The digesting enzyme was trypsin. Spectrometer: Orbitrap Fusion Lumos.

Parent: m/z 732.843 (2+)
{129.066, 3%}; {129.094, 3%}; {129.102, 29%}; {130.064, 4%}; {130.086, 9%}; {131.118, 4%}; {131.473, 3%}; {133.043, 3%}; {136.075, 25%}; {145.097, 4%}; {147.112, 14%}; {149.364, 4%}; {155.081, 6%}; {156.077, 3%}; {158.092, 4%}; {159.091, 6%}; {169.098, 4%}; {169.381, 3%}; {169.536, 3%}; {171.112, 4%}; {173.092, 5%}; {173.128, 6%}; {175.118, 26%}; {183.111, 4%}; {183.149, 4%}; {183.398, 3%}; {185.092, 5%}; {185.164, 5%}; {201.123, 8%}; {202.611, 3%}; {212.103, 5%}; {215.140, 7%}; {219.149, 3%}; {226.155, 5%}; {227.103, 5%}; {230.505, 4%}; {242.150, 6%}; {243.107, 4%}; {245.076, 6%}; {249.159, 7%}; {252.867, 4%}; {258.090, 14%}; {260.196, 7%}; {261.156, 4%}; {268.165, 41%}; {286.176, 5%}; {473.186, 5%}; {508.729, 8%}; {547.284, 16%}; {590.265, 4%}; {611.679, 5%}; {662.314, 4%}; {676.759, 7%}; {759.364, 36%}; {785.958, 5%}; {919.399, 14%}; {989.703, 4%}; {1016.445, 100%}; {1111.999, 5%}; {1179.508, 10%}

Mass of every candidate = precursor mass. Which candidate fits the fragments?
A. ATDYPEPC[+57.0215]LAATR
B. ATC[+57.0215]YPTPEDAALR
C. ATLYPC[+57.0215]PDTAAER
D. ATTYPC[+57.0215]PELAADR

C: ATLYPC[+57.0215]PDTAAER.

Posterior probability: 99%
Peak labels:
y1: 175.12
y5: 547.28
y6: 662.31
y7: 759.36
y8: 919.40
y9: 1016.45
y9++: 508.73
y10: 1179.51
y10++: 590.27
b2: 173.09
b3: 286.18
y1-NH3: 158.09
b2-H2O: 155.08
b3-H2O: 268.17
a2: 145.10
int TL: 215.14
int PC[+57.0215]: 258.09
C(cam) immonium: 133.04
Y immonium: 136.08